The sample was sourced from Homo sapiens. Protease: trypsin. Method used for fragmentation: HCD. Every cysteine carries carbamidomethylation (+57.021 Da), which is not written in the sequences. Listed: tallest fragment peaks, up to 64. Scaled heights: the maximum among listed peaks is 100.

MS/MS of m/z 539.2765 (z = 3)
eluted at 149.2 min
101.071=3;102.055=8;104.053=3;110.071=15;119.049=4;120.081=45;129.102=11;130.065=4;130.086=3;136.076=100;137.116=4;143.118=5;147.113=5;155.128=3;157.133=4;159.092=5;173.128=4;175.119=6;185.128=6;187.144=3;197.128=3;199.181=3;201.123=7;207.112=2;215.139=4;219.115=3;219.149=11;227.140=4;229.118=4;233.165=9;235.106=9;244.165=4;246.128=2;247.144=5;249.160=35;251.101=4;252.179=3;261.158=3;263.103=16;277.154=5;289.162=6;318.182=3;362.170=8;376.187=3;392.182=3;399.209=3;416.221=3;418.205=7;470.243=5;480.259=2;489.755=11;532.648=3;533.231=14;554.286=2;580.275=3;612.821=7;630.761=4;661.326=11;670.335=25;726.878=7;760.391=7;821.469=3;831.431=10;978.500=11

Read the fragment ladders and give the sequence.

A neutral mass of 1614.808 Da follows from the precursor at m/z 539.2765 with charge 3+.

y ladder, read from the C-terminal end, beginning with water plus a proton (19.018):
y1 175.119: +156.101 = R
y2 289.162: +114.043 = N
y3 418.205: +129.043 = E
y4 533.231: +115.026 = a mass that would fit D
y5 661.326: +128.095 = K
y6 760.391: +99.065 = V
y7 831.431: +71.040 = A
y8 978.500: +147.069 = F
Remainder from the last y ion to MH+: 637.31 = residues left unassigned

b ions in order from the N-terminus, measured from a proton (1.007):
b2 277.154: +276.147 = possibly L/I + Y
b3 392.182: +115.028 = D

Across the two ladders, b 392.182 to the complement of y 978.500: 246.14 = possibly F + V

What the steps support is [gap 276.147]D[gap 246.14]FAVK[gap 115.026]ENR; they leave the rest open.

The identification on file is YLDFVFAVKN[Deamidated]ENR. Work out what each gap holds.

276.147 = YL (calculated 276.147)
246.14 = FV (calculated 246.137)
115.026 = N[Deamidated] (calculated 115.027)
Total: 1614.804 Da calculated, 1614.808 Da from the precursor.

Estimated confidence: high, 99%
Annotated peaks: imm. E at 102.055; imm. F at 120.081; imm. Y at 136.076; y1 at 175.119; int(LD-28) at 201.123; int(FA) at 219.115; int(FV-28) at 219.149; int(LD) at 229.118; int(DF-28) at 235.106; int(FV) at 247.144; a2 at 249.160; int(DF) at 263.103; b2 at 277.154; y2 at 289.162; int(VFA) at 318.182; int(DFV) at 362.170; int(LDF) at 376.187; b3 at 392.182; y7^2 at 416.221; y3 at 418.205; y8^2 at 489.755; y4 at 533.231; y10^2 at 612.821; y5 at 661.326; y11^2 at 670.335; y12^2 at 726.878; y6 at 760.391; y7 at 831.431; y8 at 978.500